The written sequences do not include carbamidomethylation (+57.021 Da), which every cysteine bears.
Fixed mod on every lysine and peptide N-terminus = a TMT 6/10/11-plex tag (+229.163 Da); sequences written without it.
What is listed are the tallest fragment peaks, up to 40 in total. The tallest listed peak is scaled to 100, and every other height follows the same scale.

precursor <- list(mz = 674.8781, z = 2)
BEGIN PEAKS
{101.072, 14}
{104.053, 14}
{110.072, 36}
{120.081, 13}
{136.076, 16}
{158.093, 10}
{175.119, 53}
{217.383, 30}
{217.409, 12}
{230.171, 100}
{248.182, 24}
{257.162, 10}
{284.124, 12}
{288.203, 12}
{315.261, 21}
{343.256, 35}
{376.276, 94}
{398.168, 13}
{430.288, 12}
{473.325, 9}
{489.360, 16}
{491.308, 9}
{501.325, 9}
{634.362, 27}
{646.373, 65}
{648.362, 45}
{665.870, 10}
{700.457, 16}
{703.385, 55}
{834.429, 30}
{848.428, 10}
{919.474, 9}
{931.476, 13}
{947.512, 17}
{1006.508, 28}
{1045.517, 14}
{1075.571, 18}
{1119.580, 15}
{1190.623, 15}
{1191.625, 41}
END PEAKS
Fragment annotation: intact tag at 230.171; y5 at 646.373; b5 at 703.385; y1 at 175.119; b1 at 343.256; b6 at 834.429; y9 at 1006.508; a1 at 315.261; b8 at 1075.571; b7 at 947.512; imm Q at 101.072; imm M at 104.053; b2 at 430.288; y7 at 848.428; precursor-H2O 2+ at 665.870; y2-NH3 at 257.162; y1-NH3 at 158.093; y8 at 919.474; b3 at 501.325
Best match: LSASDMLQVR (prob. 99%)
Mods: only the fixed ones | Calculated mass: 1347.7383 Da | Error: +2.5 ppm | Bond coverage: 8 of 9 | Species: Rattus norvegicus | Precursor neutral mass: 1347.742 Da

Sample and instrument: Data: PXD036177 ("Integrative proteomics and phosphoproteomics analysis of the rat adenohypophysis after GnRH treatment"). Species: Rattus norvegicus. Sample details: material: adenohypophysis; multiplexed conditions: negative control and GnRH (gonadorelin) treated. Proteolysis was carried out with trypsin. For these measurements the instrument was Q Exactive HF and fragmentation was done by HCD.